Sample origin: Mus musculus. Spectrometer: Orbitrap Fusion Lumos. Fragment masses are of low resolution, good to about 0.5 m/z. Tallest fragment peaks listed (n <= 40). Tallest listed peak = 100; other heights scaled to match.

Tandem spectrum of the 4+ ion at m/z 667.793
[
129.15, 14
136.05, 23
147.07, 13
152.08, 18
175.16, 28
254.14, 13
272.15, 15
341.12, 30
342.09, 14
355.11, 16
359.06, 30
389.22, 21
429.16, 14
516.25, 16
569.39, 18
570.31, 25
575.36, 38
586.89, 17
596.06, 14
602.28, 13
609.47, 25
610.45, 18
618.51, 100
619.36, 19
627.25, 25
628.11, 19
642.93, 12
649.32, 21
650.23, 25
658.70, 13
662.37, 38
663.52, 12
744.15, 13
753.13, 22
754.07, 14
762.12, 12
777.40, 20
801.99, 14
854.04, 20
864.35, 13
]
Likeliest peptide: unassigned
Measured neutral mass: 2667.143 Da